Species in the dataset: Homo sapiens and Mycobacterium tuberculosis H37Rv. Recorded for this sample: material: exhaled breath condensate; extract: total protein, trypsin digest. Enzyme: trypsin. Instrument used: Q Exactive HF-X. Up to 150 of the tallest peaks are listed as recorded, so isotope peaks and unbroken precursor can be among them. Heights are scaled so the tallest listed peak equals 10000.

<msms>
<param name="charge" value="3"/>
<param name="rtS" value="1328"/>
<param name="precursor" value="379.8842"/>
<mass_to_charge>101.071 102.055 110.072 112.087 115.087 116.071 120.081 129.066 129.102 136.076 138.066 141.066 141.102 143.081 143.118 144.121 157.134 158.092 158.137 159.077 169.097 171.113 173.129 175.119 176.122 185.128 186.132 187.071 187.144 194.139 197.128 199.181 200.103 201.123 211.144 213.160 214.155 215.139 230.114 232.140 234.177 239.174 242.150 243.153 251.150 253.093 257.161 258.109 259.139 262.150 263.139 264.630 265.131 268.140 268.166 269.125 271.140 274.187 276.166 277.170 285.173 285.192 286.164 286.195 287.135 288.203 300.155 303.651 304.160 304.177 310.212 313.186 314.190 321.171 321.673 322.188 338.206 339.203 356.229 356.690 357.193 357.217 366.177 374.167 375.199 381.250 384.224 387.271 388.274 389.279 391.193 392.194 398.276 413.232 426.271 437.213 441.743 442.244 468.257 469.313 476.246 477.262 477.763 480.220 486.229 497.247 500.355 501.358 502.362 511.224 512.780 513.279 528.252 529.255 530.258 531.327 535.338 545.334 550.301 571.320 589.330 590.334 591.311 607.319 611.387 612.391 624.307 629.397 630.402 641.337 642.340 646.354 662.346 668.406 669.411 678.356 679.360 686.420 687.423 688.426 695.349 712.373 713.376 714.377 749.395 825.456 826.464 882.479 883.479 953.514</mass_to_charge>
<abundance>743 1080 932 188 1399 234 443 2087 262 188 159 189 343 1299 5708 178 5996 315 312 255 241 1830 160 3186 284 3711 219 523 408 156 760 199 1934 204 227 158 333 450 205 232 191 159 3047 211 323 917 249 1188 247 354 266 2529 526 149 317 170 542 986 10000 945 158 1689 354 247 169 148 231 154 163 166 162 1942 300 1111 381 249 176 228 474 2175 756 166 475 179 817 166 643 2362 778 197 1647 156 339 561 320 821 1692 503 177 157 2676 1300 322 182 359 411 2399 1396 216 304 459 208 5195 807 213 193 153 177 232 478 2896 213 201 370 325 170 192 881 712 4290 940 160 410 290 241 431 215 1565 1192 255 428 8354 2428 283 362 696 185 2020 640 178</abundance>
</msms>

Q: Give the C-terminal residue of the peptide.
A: Arginine (R)

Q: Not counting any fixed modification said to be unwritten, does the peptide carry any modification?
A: None to report.

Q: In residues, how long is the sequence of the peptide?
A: Its length is 11 residues.

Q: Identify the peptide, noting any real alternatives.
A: IAAGIALHDTR
Confidence: high, 99%

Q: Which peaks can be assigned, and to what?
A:
| m/z | ion |
|---|---|
| 110.072 | imm. H |
| 112.087 | imm. R-17 |
| 115.087 | int. AA-28 |
| 143.081 | int. AA |
| 143.118 | int. GI-28 |
| 144.121 | int. GI-28 M+1 |
| 157.134 | a2 |
| 158.092 | y1-17 |
| 158.137 | a2 M+1 |
| 171.113 | int. GI |
| 175.119 | y1 |
| 176.122 | y1 M+1 |
| 185.128 | b2 |
| 186.132 | b2 M+1 |
| 200.103 | int. AAG |
| 242.150 | int. AGI |
| 243.153 | int. AGI M+1 |
| 251.150 | int. LH |
| 253.093 | int. HD |
| 259.139 | y2-17 |
| 264.630 | y4^2 |
| 265.131 | y4^2 M+1 |
| 276.166 | y2 |
| 277.170 | y2 M+1 |
| 285.192 | a4 |
| 286.195 | a4 M+1 |
| 313.186 | b4 |
| 314.190 | b4 M+1 |
| 321.171 | y5^2 |
| 321.673 | y5^2 M+1 |
| 322.188 | int. ALH |
| 356.690 | y6^2 |
| 357.193 | y6^2 M+1 |
| 366.177 | int. LHD |
| 374.167 | y3-17 |
| 391.193 | y3 |
| 392.194 | y3 M+1 |
| 398.276 | a5 |
| 413.232 | y7^2 |
| 426.271 | b5 |
| 437.213 | int. ALHD |
| 441.743 | y8^2 |
| 442.244 | y8^2 M+1 |
| 468.257 | y9-18^2 |
| 477.262 | y9^2 |
| 477.763 | y9^2 M+1 |
| 511.224 | y4-17 |
| 512.780 | y10^2 |
| 513.279 | y10^2 M+1 |
| 528.252 | y4 |
| 529.255 | y4 M+1 |
| 530.258 | y4 M+2 |
| 624.307 | y5-17 |
| 641.337 | y5 |
| 642.340 | y5 M+1 |
| 695.349 | y6-17 |
| 712.373 | y6 |
| 713.376 | y6 M+1 |
| 714.377 | y6 M+2 |
| 825.456 | y7 |
| 826.464 | y7 M+1 |
| 882.479 | y8 |
| 883.479 | y8 M+1 |
| 953.514 | y9 |
Probable second peptide in the scan: AGEILVR/2 at m/z 379.23, with b2 129.066, b3 258.109, y2 274.187, y3 387.271, y4 500.355, y5 629.397, y6 686.420